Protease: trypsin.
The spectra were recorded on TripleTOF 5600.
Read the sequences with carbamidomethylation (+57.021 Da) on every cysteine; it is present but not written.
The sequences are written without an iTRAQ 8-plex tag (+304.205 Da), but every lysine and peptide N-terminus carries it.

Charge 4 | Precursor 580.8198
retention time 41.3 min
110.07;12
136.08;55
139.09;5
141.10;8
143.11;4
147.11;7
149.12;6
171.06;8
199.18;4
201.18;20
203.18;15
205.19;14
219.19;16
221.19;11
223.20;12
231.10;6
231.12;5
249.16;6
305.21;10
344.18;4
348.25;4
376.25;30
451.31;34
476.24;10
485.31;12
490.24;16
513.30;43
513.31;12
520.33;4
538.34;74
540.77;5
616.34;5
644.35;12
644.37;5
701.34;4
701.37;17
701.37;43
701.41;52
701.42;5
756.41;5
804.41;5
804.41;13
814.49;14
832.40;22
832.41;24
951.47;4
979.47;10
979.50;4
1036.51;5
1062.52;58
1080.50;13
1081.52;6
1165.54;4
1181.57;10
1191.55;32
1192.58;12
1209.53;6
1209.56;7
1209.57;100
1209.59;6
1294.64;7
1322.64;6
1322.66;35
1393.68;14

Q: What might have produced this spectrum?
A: AHMGMFTELAILYSK [99%]

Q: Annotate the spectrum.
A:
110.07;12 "unassigned"
136.08;55 "imm Y"
139.09;5 "unassigned"
141.10;8 "unassigned"
143.11;4 "unassigned"
147.11;7 "unassigned"
149.12;6 "unassigned"
171.06;8 "unassigned"
199.18;4 "unassigned"
201.18;20 "unassigned"
203.18;15 "unassigned"
205.19;14 "unassigned"
219.19;16 "unassigned"
221.19;11 "unassigned"
223.20;12 "unassigned"
231.10;6 "unassigned"
231.12;5 "unassigned"
249.16;6 "unassigned"
305.21;10 "intact tag"
344.18;4 "int(TEL)"
348.25;4 "a1"
376.25;30 "b1"
451.31;34 "y1"
476.24;10 "unassigned"
485.31;12 "a2"
490.24;16 "b6²⁺"
513.30;43 "unassigned"
513.31;12 "b2"
520.33;4 "y2-H2O"
538.34;74 "y2"
540.77;5 "b7²⁺"
616.34;5 "a3"
644.35;12 "b3"
644.37;5 "unassigned"
701.34;4 "unassigned"
701.37;17 "unassigned"
701.37;43 "b4"
701.41;52 "y3"
701.42;5 "unassigned"
756.41;5 "unassigned"
804.41;5 "a5"
804.41;13 "unassigned"
814.49;14 "y4"
832.40;22 "unassigned"
832.41;24 "b5"
951.47;4 "unassigned"
979.47;10 "b6"
979.50;4 "unassigned"
1036.51;5 "unassigned"
1062.52;58 "b7-H2O"
1080.50;13 "b7"
1081.52;6 "unassigned"
1165.54;4 "unassigned"
1181.57;10 "a8"
1191.55;32 "b8-H2O"
1192.58;12 "unassigned"
1209.53;6 "unassigned"
1209.56;7 "unassigned"
1209.57;100 "b8"
1209.59;6 "unassigned"
1294.64;7 "unassigned"
1322.64;6 "unassigned"
1322.66;35 "b9"
1393.68;14 "b10"

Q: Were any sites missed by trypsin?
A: Zero.

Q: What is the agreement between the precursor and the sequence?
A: Since the calculated m/z is 580.8218, the error works out to -3.4 ppm.